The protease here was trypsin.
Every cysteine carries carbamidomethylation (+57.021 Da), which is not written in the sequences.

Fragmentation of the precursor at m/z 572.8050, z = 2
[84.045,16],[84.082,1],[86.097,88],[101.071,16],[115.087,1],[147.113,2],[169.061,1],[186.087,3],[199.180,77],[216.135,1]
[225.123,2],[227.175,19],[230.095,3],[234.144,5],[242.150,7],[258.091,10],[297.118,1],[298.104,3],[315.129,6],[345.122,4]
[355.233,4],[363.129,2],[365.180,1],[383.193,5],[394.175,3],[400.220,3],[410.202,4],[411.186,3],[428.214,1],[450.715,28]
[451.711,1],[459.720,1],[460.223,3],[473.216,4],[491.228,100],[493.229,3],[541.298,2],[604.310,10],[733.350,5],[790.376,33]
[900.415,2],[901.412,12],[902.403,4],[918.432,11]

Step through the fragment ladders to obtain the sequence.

Precursor neutral mass is 1143.595 Da (m/z 572.8050, charge state 2+).

y ladder as read from the C-terminus, with water plus a proton (19.018) as the base:
y1 147.113: +128.095 = K
y2 234.144: +87.031 = S
y3 394.175: +160.031 = C(+57.02)
y4 491.228: +97.053 = P
y5 604.310: +113.082 = L/I
y6 733.350: +129.040 = E
y7 790.376: +57.026 = G
y8 918.432: +128.056 = Q
From the final y ion to the whole peptide (MH+): 226.17 = a mass that would fit L/I + L/I

b ladder, starting at 1.007 for a proton, read from the N-terminus:
b2 227.175: +226.168 = a mass that would fit L/I + L/I
b3 355.233: +128.058 = Q
b(n) 541.298: +186.065 = a gap consistent with W, or A + D, or E + G

Sequence with mass gaps: <gap 226.168>QGELPCSK. L stands for leucine or isoleucine, which have the same mass.

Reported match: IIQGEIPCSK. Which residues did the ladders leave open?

226.168 = II (calculated 226.168)
Its calculated mass is 1143.596 Da, and the precursor gives 1143.595.

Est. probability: 99%
Matched peaks: 491.228 (y4+), 86.097 (immonium L/I), 199.180 (a2+), 790.376 (y7+), 450.715 (y8-H2O++), 227.175 (b2+), 84.045 (immonium E-H2O), 101.071 (immonium Q), 901.412 (y8-NH3+), 918.432 (y8+), 604.310 (y5+), 258.091 (internal PC), 242.150 (internal IQ), 315.129 (internal QGE), 234.144 (y2+), 733.350 (y6+), 355.233 (b3+), 473.216 (y4-H2O+), 345.122 (internal PCS), 394.175 (y3+), 230.095 (internal PC-CO), 186.087 (internal QG), 147.113 (y1+), 541.298 (b5+), 900.415 (y8-H2O+), 216.135 (y2-H2O+), 297.118 (internal QGE-H2O), 428.214 (internal IQGE), 459.720 (y8++), 84.082 (immonium K-NH3)